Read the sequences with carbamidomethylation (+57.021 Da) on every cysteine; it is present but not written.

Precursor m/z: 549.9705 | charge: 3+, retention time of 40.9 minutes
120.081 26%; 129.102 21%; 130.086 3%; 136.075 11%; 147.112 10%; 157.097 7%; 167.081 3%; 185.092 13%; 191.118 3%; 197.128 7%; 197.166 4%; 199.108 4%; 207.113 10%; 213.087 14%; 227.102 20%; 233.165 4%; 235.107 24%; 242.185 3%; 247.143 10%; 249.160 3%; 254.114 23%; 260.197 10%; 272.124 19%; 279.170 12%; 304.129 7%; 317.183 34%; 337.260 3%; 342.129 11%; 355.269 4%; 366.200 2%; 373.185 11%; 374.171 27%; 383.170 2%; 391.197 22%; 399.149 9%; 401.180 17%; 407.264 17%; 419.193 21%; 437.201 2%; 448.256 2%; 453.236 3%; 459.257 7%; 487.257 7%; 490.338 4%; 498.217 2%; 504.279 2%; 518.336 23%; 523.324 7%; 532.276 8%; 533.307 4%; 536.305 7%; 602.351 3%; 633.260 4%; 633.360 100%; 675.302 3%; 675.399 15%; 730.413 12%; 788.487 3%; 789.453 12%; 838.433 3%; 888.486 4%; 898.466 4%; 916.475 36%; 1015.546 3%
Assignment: KILYPDEGVPEFLK
Certainty: secure, 99%
Error: -1.4 ppm; Bonds covered: 11 of 13; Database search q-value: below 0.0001; Source protein: Eukaryotic translation initiation factor 3 subunit E (NEZAVI_LOCUS7715, A0A9P0H9C9); Species: Nezara viridula; Measured neutral mass: 1646.890 Da; Order not fixed by the main ion series: K1-I2, P5-D6
Ion assignments: 633.360 -> y5; 916.475 -> b8; 317.183 -> y5^2; 374.171 -> int. PEF; 120.081 -> Imm-F; 518.336 -> b4; 129.102 -> y1-H2O; 227.102 -> int. PE; 407.264 -> y3; 213.087 -> int. PD; 185.092 -> int. PD-CO; 789.453 -> y7; 730.413 -> b6; 342.129 -> int. PDE; 136.075 -> Imm-Y; 147.112 -> y1; 260.197 -> y2; 399.149 -> int. PDEG; 197.128 -> int. VP; 487.257 -> int. PEFL; 536.305 -> y4; 157.097 -> int. GV; 888.486 -> a8; 490.338 -> a4; 355.269 -> b3; 199.108 -> int. PE-CO; 898.466 -> b8-H2O; 130.086 -> y1-NH3; 242.185 -> b2; 1015.546 -> b9; 337.260 -> b3-H2O; 498.217 -> int. PDEGV

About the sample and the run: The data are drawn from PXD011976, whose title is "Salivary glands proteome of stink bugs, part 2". The sample was prepared from Nezara viridula. Sample conditions: material: salivary glands; sex and stage: mature female; extract: soluble protein extract, trypsin digest. Cleavage enzyme: trypsin. Data were collected on Q Exactive Plus.